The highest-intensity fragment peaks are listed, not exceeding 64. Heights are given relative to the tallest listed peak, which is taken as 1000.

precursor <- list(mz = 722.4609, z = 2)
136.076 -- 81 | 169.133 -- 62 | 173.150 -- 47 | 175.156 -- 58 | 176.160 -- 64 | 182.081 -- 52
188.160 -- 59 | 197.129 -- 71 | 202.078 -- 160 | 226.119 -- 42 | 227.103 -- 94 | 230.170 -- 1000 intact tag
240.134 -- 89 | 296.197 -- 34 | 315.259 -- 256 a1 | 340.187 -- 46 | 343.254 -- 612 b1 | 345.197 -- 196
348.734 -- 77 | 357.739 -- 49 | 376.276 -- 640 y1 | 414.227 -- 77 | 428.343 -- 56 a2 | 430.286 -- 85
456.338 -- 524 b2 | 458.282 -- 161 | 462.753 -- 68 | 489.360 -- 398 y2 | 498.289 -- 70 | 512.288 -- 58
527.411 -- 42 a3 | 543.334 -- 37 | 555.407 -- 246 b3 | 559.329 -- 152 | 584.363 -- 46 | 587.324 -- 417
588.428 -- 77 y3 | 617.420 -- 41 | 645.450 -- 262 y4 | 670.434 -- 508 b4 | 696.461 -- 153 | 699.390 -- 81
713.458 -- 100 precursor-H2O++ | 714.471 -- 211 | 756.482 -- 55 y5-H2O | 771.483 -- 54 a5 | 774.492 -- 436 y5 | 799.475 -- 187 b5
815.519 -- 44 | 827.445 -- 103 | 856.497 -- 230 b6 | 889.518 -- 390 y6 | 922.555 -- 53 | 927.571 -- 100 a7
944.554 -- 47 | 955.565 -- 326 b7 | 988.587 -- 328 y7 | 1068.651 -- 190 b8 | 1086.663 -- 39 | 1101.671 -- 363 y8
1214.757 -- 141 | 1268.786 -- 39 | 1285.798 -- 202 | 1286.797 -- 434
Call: (tmt)-LLVDEGVIK(tmt), 0.60; else (tmt)-LIVDEGVIK(tmt), 0.40
Leucine and isoleucine cannot be told apart here.
Observed mass: 1442.907 Da

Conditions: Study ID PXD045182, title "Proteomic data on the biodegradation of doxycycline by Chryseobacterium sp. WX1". Species of origin: Chryseobacterium sp. P567. Protease: trypsin. MS2 spectra: HCD, acquired on Orbitrap Exploris 480.